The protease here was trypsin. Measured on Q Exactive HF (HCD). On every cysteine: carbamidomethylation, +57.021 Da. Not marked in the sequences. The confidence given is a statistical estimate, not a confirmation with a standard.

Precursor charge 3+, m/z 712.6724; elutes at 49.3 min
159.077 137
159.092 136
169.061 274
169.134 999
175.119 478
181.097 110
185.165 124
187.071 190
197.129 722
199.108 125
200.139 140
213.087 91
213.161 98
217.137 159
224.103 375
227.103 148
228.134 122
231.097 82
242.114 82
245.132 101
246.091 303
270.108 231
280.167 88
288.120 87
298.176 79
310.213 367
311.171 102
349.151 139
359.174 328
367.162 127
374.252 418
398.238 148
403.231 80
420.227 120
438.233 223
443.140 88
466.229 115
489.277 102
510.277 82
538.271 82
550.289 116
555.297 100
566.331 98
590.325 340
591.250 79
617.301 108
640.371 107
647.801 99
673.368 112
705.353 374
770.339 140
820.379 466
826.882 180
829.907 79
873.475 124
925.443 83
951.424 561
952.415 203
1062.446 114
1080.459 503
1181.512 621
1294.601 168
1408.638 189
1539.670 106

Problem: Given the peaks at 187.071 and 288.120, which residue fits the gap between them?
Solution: That is a gap of 101.049, so it matches threonine (T) (residue mass 101.048).

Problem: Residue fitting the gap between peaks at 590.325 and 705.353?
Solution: The difference is 115.028, which corresponds to aspartate (D), residue mass 115.027.

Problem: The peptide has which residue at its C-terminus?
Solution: R = arginine.

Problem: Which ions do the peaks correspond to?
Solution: 175.119: y1 | 374.252: y3 | 489.277: y4 | 590.325: y5 | 705.353: y6 | 820.379: y7 | 951.424: y8 | 1080.459: y9 | 1181.512: y10 | 591.250: y10++ | 1294.601: y11 | 647.801: y11++ | 1408.638: y12 | 1539.670: y13 | 770.339: y13++ | 826.882: y14++ | 187.071: b2 | 288.120: b3 | 1062.446: y9-H2O | 169.061: b2-H2O | 270.108: b3-H2O | 367.162: b4-H2O | 466.229: b5-H2O | 159.077: a2 | 169.134: internal PV-CO | 181.097: internal TP-H2O | 185.165: internal VI-CO | 197.129: internal PV | 199.108: internal TP | 200.139: internal AK | 213.087: internal TE-H2O | 213.161: internal VI | 217.137: internal IM-CO | 228.134: internal NL | 231.097: internal TE | 245.132: internal IM | 246.091: internal MN | 280.167: internal TPV-H2O | 298.176: internal TPV | 310.213: internal PVI | 359.174: internal IMN | 555.297: internal PVIMN

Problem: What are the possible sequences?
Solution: EGTPVIMNLTEMDDTDAKR
Match probability: 99%
Also possible: none in contention

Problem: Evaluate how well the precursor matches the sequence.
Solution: The deviation from the calculated m/z of 712.6698 is +3.7 ppm.

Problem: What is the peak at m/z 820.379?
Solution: The annotation at m/z 820.379 is y7, which stands for the last 7 residues (DDTDAKR), charge 1+.

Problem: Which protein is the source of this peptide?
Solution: Cell division protein SepF (sepF, A0ABY6I3R4), residues 133 to 151.